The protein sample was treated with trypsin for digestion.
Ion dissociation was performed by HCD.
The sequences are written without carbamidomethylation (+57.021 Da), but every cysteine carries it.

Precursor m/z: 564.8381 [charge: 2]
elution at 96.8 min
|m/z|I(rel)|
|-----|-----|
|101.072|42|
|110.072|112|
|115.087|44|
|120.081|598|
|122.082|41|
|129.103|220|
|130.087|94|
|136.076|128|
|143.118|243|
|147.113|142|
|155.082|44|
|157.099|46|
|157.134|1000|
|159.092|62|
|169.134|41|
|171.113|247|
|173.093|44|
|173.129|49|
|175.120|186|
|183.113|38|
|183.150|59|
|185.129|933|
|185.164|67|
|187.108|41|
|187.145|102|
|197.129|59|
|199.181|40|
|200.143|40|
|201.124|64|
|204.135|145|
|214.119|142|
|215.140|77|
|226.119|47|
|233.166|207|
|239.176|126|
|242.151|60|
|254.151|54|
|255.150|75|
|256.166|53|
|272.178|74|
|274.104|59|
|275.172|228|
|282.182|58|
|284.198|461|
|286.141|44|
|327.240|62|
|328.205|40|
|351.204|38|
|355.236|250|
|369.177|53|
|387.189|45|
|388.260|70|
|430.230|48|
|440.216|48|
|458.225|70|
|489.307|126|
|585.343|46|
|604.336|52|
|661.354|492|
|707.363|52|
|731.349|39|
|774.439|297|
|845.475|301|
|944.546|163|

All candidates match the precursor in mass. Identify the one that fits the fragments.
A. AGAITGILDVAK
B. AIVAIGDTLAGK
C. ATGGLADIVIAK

It is B, AIVAIGDTLAGK. Count of matched b and y ions: 1 for A, 13 for B and 2 for C.

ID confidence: high
Annotated peaks: 157.134 a2; 185.129 b2; 661.354 y7; 284.198 b3; 845.475 y9; 774.439 y8; 355.236 b4; 171.113 int VA; 143.118 int VA-CO; 275.172 y3; 129.103 y1-H2O; 944.546 y10; 204.135 y2; 147.113 y1; 489.307 y5; 187.145 int TL-CO; 130.087 y1-NH3; 215.140 int TL; 388.260 y4; 327.240 a4; 242.151 int AIG; 197.129 int TL-H2O; 274.104 int GDT; 604.336 y6; 387.189 int IGDT; 286.141 int IGD; 187.108 y2-NH3